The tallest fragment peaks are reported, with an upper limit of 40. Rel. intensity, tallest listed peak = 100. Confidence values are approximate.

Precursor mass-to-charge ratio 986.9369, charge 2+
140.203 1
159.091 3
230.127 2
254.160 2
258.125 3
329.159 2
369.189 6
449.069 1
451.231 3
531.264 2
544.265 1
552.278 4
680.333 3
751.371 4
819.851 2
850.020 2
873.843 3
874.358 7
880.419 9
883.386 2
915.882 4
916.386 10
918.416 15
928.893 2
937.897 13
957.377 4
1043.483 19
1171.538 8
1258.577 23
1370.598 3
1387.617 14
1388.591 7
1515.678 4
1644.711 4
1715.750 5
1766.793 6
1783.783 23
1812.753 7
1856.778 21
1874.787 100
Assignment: WAAEQESQYEAQTFER, probability 99%
Mods: none | Chemical formula: C86H121N23O31 | Theoretical neutral mass: 1971.8599 Da | Precursor mass error: -0.3 ppm | Intensity explained: 32% | Order not shown by the fragments: W1-A2, F14-R16
Fragment ions: immonium W 159.091, a2 230.127, b2 258.125, b3 329.159, y3 451.231, y4 552.278, y5 680.333, y6 751.371, y7 880.419, y8 1043.483, y9 1171.538, y10 1258.577, y11-NH3 1370.598, y11 1387.617, y12 1515.678, y13 1644.711, y14 1715.750

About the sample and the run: Organism: Paramecium tetraurelia. The study asks how the Paramecium PiggyMac (Pgm) domesticated transposase and its PgmL partners are targeted during programmed DNA elimination. Proximity labelling proteomes of Pgm and PgmL4a revealed condensin I subunits, and immunoprecipitations of a developmental condensin tested its physical links to the cleavage machinery. Protease used: trypsin. Acquisition instrument: timsTOF Pro 2.